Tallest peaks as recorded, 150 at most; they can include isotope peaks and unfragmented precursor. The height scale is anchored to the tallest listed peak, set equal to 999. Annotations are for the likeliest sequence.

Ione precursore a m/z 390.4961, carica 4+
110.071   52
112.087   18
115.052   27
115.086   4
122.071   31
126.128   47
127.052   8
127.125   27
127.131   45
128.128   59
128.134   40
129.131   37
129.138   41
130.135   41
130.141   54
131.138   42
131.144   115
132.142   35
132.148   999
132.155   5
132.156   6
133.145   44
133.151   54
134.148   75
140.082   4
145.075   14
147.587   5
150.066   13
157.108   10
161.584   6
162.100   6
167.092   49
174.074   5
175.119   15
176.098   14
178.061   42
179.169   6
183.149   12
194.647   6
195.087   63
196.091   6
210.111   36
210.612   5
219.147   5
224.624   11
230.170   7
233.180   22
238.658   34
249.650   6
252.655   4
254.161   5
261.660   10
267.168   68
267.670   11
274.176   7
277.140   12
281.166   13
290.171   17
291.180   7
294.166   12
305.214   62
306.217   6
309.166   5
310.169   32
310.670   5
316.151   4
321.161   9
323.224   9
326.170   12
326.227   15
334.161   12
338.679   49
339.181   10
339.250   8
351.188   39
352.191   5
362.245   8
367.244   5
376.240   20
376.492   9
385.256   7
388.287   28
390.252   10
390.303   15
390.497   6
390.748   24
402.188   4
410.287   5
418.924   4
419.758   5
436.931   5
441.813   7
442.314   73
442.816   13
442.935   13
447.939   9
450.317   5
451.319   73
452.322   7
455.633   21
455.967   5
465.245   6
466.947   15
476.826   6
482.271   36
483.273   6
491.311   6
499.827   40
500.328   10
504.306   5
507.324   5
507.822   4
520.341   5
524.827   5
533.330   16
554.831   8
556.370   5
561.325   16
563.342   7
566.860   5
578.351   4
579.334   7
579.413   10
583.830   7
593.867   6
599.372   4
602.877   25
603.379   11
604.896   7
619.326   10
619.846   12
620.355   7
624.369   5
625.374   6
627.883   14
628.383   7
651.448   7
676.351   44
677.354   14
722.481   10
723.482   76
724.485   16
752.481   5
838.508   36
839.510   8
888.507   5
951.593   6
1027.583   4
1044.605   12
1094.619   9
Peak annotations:
  451.319 y1
  442.314 y2^2
  499.827 y3^2
  556.370 y4^2
  604.896 y5^2
  455.633 y6^3
  376.240 y7^4
  195.087 b2
  351.188 b3
  176.098 b3^2
  224.624 b4^2
  561.325 b5
  281.166 b5^2
  676.351 b6
  338.679 b6^2
  554.831 b7^2
  491.311 y3-17^2
  334.161 b3-17
  167.092 a2
  533.330 a5
  390.497 p^4
  326.170 internal PLD
  367.244 internal RPL
  482.271 internal RPLD
  504.306 internal HRPL
  110.071 immonium H
  112.087 immonium R-17
  305.214 whole tag
  126.128 tag reporter
  127.125 tag reporter
  127.131 tag reporter
  128.128 tag reporter
  128.134 tag reporter
  129.131 tag reporter
  129.138 tag reporter
  130.135 tag reporter
  130.141 tag reporter
  131.138 tag reporter
  131.144 tag reporter
  132.142 tag reporter
  132.148 tag reporter
  132.155 tag reporter
  133.145 tag reporter
  133.151 tag reporter
  134.148 tag reporter
  196.091 b2 M+1
  306.217 whole tag M+1
  339.181 b6^2 M+1
  352.191 b3 M+1
  376.492 y7^4 M+1
  442.816 y2^2 M+1
  452.322 y1 M+1
  455.967 y6^3 M+1
  483.273 internal RPLD M+1
  500.328 y3^2 M+1
  677.354 b6 M+1
Best match: GHRPLDK(+304.21)K(+304.21) - 99%
Formula: C57[13C]14H121N17[15N]4O17
Monoisotopic mass: 1557.9600 Da
Explained intensity: 70%
Taxon: Homo sapiens
Precursor neutral mass: 1557.955 Da

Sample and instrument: Species of origin: Homo sapiens. The digest was prepared with trypsin. Peptides were fragmented with HCD and the spectra were recorded on Orbitrap Exploris 480.